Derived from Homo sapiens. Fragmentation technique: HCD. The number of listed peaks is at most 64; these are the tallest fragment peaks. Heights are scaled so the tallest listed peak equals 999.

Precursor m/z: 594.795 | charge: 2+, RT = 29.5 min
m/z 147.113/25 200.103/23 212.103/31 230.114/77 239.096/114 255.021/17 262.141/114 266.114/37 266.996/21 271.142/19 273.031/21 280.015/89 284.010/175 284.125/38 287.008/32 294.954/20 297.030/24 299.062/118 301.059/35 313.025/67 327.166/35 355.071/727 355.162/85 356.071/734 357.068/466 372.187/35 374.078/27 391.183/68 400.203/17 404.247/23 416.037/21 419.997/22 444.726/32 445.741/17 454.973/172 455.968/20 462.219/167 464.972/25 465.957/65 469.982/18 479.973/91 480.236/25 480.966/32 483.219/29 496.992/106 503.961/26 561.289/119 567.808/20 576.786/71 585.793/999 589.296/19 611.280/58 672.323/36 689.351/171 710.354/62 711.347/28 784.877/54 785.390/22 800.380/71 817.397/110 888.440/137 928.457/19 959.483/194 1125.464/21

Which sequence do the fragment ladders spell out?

The precursor sits at m/z 594.795 with charge 2+, so the neutral mass is 1187.575 Da.

The y series goes from the C-terminus, and its starting value is water plus a proton (19.018):
y1 147.113: +128.095 = K
y2 262.141: +115.028 = D
y3 391.183: +129.042 = E
y4 462.219: +71.036 = A
y5 561.289: +99.070 = V
y6 689.351: +128.062 = Q
y8 888.440: +199.089 = possibly A + Q
y9 959.483: +71.043 = A
Gap from the last y ion to MH+: 229.10 = possibly Q + T

b series, reading in from the N-terminus, initial value a proton (1.007):
b2 230.114: +229.107 = possibly Q + T
b4 372.187: +142.073 = a gap consistent with A + A

b 372.187 plus y 888.440 differs from the neutral mass plus two protons by 71.04 = A
b 372.187 plus y 689.351 differs from the neutral mass plus two protons by 128.05 = Q

Reading, N- to C-terminus: {229.107}AAQQVAEDK (unresolved stretches are given as masses).

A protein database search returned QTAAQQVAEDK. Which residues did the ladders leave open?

QT weighs 229.106, for the gap of 229.107.
Whole peptide: calculated 1187.578 Da, measured 1187.575.

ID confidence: 99%
Peaks accounted for: {"585.79": "precursor-H2O++", "959.48": "y9", "689.35": "y6", "462.22": "y4", "888.44": "y8", "561.29": "y5", "262.14": "y2", "355.16": "b4-NH3", "230.11": "b2", "800.38": "y7-NH3", "391.18": "y3", "710.35": "b7-NH3", "611.28": "b6-NH3", "284.13": "b3-NH3", "672.32": "y6-NH3", "372.19": "b4", "444.73": "y8++", "212.10": "b2-H2O", "483.22": "b5-NH3", "147.11": "y1", "200.10": "int. AQ", "271.14": "int. AAQ", "400.20": "y7-H2O++"}